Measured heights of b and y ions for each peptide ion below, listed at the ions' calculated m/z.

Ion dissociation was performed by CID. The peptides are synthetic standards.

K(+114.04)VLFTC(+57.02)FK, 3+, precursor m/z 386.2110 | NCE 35
> 147.11=1000 (y_1)
> 171.61=200 (b_2^2)
> 227.61=800 (y_3^2)
> 228.15=3401 (b_3^2)
> 278.13=1100 (y_4^2)
> 294.18=600 (y_2)
> 301.69=1200 (b_4^2)
> 342.21=10000 (b_2)
> 352.21=6699 (b_5^2)
> 408.21=4099 (y_6^2)
> 432.23=200 (b_6^2)
> 454.21=2100 (y_3)
> 455.30=3999 (b_3)
> 457.74=700 (y_7^2)
> 505.76=300 (b_7^2)
> 555.26=2600 (y_4)
> 602.37=500 (b_4)
> 702.33=4399 (y_5)
> 703.41=1700 (b_5)
> 815.41=200 (y_6)

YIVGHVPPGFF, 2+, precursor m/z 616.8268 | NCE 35
> 277.15=600 (b_2)
> 313.15=400 (y_2)
> 376.22=200 (b_3)
> 432.24=100 (b_8^2)
> 433.24=400 (b_4)
> 460.75=400 (b_9^2)
> 467.23=700 (y_4)
> 478.75=500 (y_9^2)
> 534.29=10000 (b_10^2)
> 535.30=2000 (y_10^2)
> 564.28=1700 (y_5)
> 570.30=600 (b_5)
> 663.35=200 (y_6)
> 669.37=1400 (b_6)
> 766.42=900 (b_7)
> 800.41=100 (y_7)
> 857.43=500 (y_8)
> 920.50=700 (b_9)
> 956.50=1000 (y_9)
> 1067.57=1600 (b_10)

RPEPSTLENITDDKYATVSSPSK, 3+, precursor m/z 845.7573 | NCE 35
> 254.16=500 (b_2)
> 331.20=2500 (y_3)
> 383.20=1200 (b_3)
> 388.71=200 (y_8^2)
> 391.21=300 (b_7^2)
> 418.23=1400 (y_4)
> 455.74=400 (b_8^2)
> 470.24=300 (y_9^2)
> 505.26=2700 (y_5)
> 512.76=1300 (b_9^2)
> 534.29=2200 (y_10^2)
> 567.29=300 (b_5)
> 569.30=1700 (b_10^2)
> 591.80=2400 (y_11^2)
> 604.33=1600 (y_6)
> 619.82=700 (b_11^2)
> 649.32=600 (y_12^2)
> 668.34=2200 (b_6)
> 677.34=300 (b_12^2)
> 699.84=1400 (y_13^2)
> 705.38=3501 (y_7)
> 734.85=400 (b_13^2)
> 756.38=1200 (y_14^2)
> 776.41=6602 (y_8)
> 781.42=3501 (b_7)
> 798.90=900 (b_14^2)
> 813.40=3201 (y_15^2)
> 880.43=2600 (b_15^2)
> 910.46=4800 (b_8)
> 915.95=2100 (b_16^2)
> 934.47=300 (y_17^2)
> 939.48=10000 (y_9)
> 966.47=1300 (b_17^2)
> 984.99=400 (y_18^2)
> 1016.01=900 (b_18^2)
> 1024.51=5698 (b_9)
> 1028.51=400 (y_19^2)
> 1059.52=1300 (b_19^2)
> 1067.57=1500 (y_10)
> 1077.03=4199 (y_20^2)
> 1103.04=800 (b_20^2)
> 1137.59=4900 (b_10)
> 1141.56=1100 (y_21^2)
> 1151.56=300 (b_21^2)
> 1182.60=1700 (y_11)
> 1190.08=900 (y_22^2)
> 1195.08=600 (b_22^2)
> 1238.64=2500 (b_11)
> 1297.63=2100 (y_12)
> 1353.66=3201 (b_12)
> 1398.67=3799 (y_13)
> 1468.69=2600 (b_13)
> 1511.76=300 (y_14)
> 1596.79=200 (b_14)
> 1625.80=100 (y_15)

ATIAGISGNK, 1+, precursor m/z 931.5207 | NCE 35
> 286.18=100 (b_3)
> 318.18=900 (y_3)
> 357.21=200 (b_4)
> 405.21=10000 (y_4)
> 414.23=1200 (b_5)
> 518.29=2300 (y_5)
> 527.32=1300 (b_6)
> 575.31=8301 (y_6)
> 614.35=1100 (b_7)
> 646.35=8501 (y_7)
> 671.37=500 (b_8)
> 759.44=3701 (y_8)
> 785.42=1400 (b_9)
> 860.48=700 (y_9)

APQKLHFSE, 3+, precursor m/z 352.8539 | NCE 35
> 148.06=700 (y_1)
> 169.10=500 (b_2)
> 213.13=300 (b_4^2)
> 235.09=800 (y_2)
> 297.16=100 (b_3)
> 316.66=200 (y_5^2)
> 338.20=7002 (b_6^2)
> 380.70=100 (y_6^2)
> 382.16=200 (y_3)
> 411.73=800 (b_7^2)
> 444.73=1700 (y_7^2)
> 455.25=3601 (b_8^2)
> 493.26=10000 (y_8^2)

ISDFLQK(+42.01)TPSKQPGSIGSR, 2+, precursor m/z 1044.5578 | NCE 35
> 319.17=200 (y_3)
> 432.26=200 (y_4)
> 463.22=400 (b_4)
> 519.29=200 (y_5)
> 576.31=400 (y_6)
> 673.36=5898 (y_7)
> 692.88=200 (y_13^2)
> 704.36=200 (b_6)
> 756.91=600 (b_13^2)
> 785.42=100 (b_14^2)
> 801.42=1801 (y_8)
> 813.45=400 (y_15^2)
> 874.47=600 (b_7)
> 886.99=3899 (y_16^2)
> 929.52=600 (y_9)
> 944.50=800 (y_17^2)
> 957.50=1300 (b_18^2)
> 975.51=800 (b_8)
> 988.02=400 (y_18^2)
> 1016.55=600 (y_10)
> 1113.60=10000 (y_11)
> 1214.65=4500 (y_12)
> 1287.69=300 (b_11)
> 1384.75=2100 (y_13)
> 1415.75=2500 (b_12)
> 1512.81=900 (y_14)
> 1625.90=200 (y_15)
> 1656.86=100 (b_15)
> 1769.94=200 (b_16)

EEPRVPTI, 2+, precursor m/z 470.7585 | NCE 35
> 233.15=500 (y_2)
> 259.09=2250 (b_2)
> 330.20=10000 (y_3)
> 341.72=5127 (y_6^2)
> 354.69=250 (b_6^2)
> 356.15=250 (b_3)
> 405.21=1750 (b_7^2)
> 406.24=1875 (y_7^2)
> 429.27=2375 (y_4)
> 512.25=250 (b_4)
> 585.37=375 (y_5)
> 611.31=1000 (b_5)
> 682.42=7124 (y_6)
> 708.37=125 (b_6)
> 809.42=875 (b_7)

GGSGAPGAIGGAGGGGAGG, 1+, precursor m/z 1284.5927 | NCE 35
> 432.18=200 (y_7)
> 503.22=400 (y_8)
> 560.24=900 (y_9)
> 617.26=6802 (y_10)
> 668.34=1899 (b_9)
> 725.36=1300 (b_10)
> 730.35=1200 (y_11)
> 782.38=700 (b_11)
> 853.42=3601 (b_12)
> 910.44=1600 (b_13)
> 955.46=4099 (y_14)
> 967.46=2100 (b_14)
> 1024.48=2600 (b_15)
> 1081.50=3000 (b_16)
> 1152.54=10000 (b_17)
> 1209.56=4199 (b_18)

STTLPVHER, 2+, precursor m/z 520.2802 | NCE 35
> 189.09=100 (b_2)
> 290.13=500 (b_3)
> 304.16=300 (y_2)
> 319.17=800 (y_5^2)
> 375.72=900 (y_6^2)
> 403.22=400 (b_4)
> 426.24=1400 (y_7^2)
> 441.22=400 (y_3)
> 476.76=200 (y_8^2)
> 540.29=200 (y_4)
> 637.34=10000 (y_5)
> 736.40=200 (b_7)
> 750.43=1000 (y_6)
> 851.47=700 (y_7)
> 865.44=200 (b_8)

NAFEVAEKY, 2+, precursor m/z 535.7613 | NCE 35
> 182.08=5498 (y_1)
> 186.09=1899 (b_2)
> 305.17=200 (y_5^2)
> 310.18=3501 (y_2)
> 333.16=2800 (b_3)
> 369.69=500 (y_6^2)
> 439.22=1600 (y_3)
> 443.22=1200 (y_7^2)
> 445.22=7402 (b_8^2)
> 462.20=3601 (b_4)
> 478.74=800 (y_8^2)
> 510.26=3601 (y_4)
> 561.27=2200 (b_5)
> 609.32=3301 (y_5)
> 632.30=1500 (b_6)
> 738.37=5000 (y_6)
> 761.35=5601 (b_7)
> 885.44=8101 (y_7)
> 889.44=10000 (b_8)
> 956.47=300 (y_8)

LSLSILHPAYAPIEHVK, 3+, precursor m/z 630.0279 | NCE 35
> 201.12=400 (b_2)
> 361.71=700 (y_6^2)
> 383.24=300 (y_3)
> 397.23=200 (y_7^2)
> 401.24=200 (b_4)
> 478.76=400 (y_8^2)
> 514.32=200 (b_5)
> 548.31=100 (b_10^2)
> 562.81=1400 (y_10^2)
> 583.83=700 (b_11^2)
> 687.88=3301 (y_12^2)
> 688.90=600 (b_13^2)
> 722.42=1300 (y_6)
> 744.42=2000 (y_13^2)
> 764.47=300 (b_7)
> 787.94=7100 (y_14^2)
> 793.46=200 (y_7)
> 844.48=10000 (y_15^2)
> 871.49=200 (b_16^2)
> 888.00=3601 (y_16^2)
> 956.52=200 (y_8)
> 1124.61=500 (y_10)
> 1166.66=300 (b_11)